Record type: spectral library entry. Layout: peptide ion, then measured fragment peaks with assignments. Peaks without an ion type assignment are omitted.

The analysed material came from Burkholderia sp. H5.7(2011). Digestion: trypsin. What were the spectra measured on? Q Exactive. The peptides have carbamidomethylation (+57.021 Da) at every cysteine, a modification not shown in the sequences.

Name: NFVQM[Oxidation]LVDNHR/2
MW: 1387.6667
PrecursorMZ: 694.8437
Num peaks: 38
101.072 8 Q immonium
110.072 4 H immonium
120.081 26 F immonium
158.093 3 y1-NH3
175.119 28 y1
228.135 12 int. VQ
234.124 100 a2
245.093 3 b2-NH3
262.119 69 b2
276.101 6 int. QM[Oxidation]
312.181 12 y2
343.176 7 b3-H2O
344.160 10 b3-NH3
361.188 42 b3
409.195 4 y3-NH3
426.221 43 y3
489.251 4 b4
505.747 12 y8-H2O^2
506.243 15 y8-NH3^2
514.756 4 y8^2
515.254 5 y8^2 isotope
541.248 36 y4
564.288 7 y9^2
623.293 3 y5-NH3
636.281 5 b5
640.318 37 y5
662.842 4 precursor-CH4SO^2
663.347 5 precursor-CH4SO^2 isotope
686.334 3 precursor-NH3^2
736.377 4 y6-NH3
753.402 35 y6
836.439 35 y7-CH4SO
900.438 23 y7
964.498 41 y8-CH4SO
1011.476 9 y8-NH3
1028.498 27 y8
1063.566 20 y9-CH4SO
1127.564 12 y9
P(correct): 0.99

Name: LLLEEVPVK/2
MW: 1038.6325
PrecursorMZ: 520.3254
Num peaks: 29
72.082 10 V immonium
84.045 3 E-H2O immonium
84.081 6 K-NH3 immonium
86.097 100 L/I immonium
102.055 2 E immonium
129.103 10 y1-H2O
130.086 3 y1-NH3
147.113 10 y1
169.134 4 int. VP-CO
197.129 6 int. VP
199.181 56 a2
215.140 5 int. LE-CO
227.176 24 b2
243.134 6 int. LE
246.181 2 y2
259.092 1 int. EE
325.224 2 y3-H2O
343.234 50 y3
356.218 1 int. LLE
358.160 2 int. EEV
372.177 7 int. LEE
407.239 2 y7^2
442.303 9 y4
471.246 3 int. LEEV
571.346 8 y5
682.382 3 y6-H2O
700.388 18 y6
813.473 36 y7
926.561 6 y8
P(correct): 0.99

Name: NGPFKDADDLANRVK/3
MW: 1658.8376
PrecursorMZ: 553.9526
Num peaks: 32
120.081 12 F immonium
127.086 4 int. GP-CO
129.102 69 y1-H2O
130.086 14 y1-NH3
144.076 13 a2
147.113 16 y1
155.081 5 int. GP
172.071 13 b2
294.183 15 y5^2
350.725 24 y6^2
408.241 7 y7^2
496.933 14 y13^3
497.263 15 y13^3 isotope
501.280 6 y9^2
515.939 12 y14^3
516.331 42 y4
548.277 4 precursor-NH3^3
548.611 7 precursor-NH3^3 isotope
558.781 12 y10^2
570.333 13 y5-NH3
587.360 100 y5
613.822 4 y11-H2O^2
622.828 16 y11^2
642.288 7 b6-NH3
696.368 11 y12^2
700.443 16 y6
744.887 7 y13^2
773.408 5 y14^2
815.467 7 y7
845.376 4 b8
960.400 34 b9
1116.557 6 y10
P(correct): 0.99

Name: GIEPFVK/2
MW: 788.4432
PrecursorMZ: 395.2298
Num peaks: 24
70.066 10 P immonium
72.082 11 V immonium
84.045 3 E-H2O immonium
84.082 6 K-NH3 immonium
86.097 47 L/I immonium
102.055 6 E immonium
120.081 20 F immonium
129.103 9 y1-H2O
130.087 6 y1-NH3
143.118 100 a2
147.113 15 y1
171.113 20 b2
217.134 4 int. PF-CO
228.172 2 y2-H2O
245.129 11 int. PF
246.181 12 y2
344.197 4 int. PFV
356.159 3 int. EPF-H2O
374.170 2 int. EPF
393.251 7 y3
473.239 1 int. EPFV
490.303 22 y4
601.335 20 y5-H2O
619.346 9 y5
P(correct): 0.99